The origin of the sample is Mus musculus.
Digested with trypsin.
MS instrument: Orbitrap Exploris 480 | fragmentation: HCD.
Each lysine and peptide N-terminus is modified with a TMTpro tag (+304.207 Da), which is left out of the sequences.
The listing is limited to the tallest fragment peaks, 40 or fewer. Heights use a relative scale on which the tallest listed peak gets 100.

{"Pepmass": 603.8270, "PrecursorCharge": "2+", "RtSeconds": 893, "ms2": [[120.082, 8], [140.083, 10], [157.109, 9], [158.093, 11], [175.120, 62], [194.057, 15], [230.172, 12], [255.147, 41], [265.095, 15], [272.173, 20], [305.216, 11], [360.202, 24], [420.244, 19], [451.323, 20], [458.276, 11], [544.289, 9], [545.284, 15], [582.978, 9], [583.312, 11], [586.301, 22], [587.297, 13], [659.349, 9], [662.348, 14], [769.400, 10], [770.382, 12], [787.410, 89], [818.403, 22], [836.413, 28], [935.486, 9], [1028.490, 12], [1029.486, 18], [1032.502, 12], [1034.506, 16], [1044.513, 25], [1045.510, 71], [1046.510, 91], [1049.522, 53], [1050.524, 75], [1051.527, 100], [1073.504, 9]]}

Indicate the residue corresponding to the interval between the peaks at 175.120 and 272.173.
It works out to 97.053, which fits proline (P) (residue mass 97.053).

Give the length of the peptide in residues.
The peptide is 8 residues long.

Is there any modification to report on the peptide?
No, none.

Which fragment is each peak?
175.120 = y_1 +R; 272.173 = y_2 +P; 458.276 = y_4 +SV; 659.349 = y_6 +NS; 787.410 = y_7 +Q; 420.244 = b_1 +D; 662.348 = b_3 +QN; 836.413 = b_5 +SS; 935.486 = b_6 +V; 157.109 = y_1-H2O; 158.093 = y_1-NH3; 255.147 = y_2-NH3; 769.400 = y_7-H2O; 770.382 = y_7-NH3; 818.403 = b_5-H2O; 305.216 = cleaved tag

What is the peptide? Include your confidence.
DQNSSVPR (firm)

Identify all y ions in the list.
y1, y2, y4, y6 and y7.

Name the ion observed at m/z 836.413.
The identity of the m/z 836.413 peak is b_5: the first 5 residues (DQNSS), charge 1+.

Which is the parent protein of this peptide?
Serine/threonine-protein kinase WNK2 (Wnk2, Q3UH66), residues 1636 to 1643.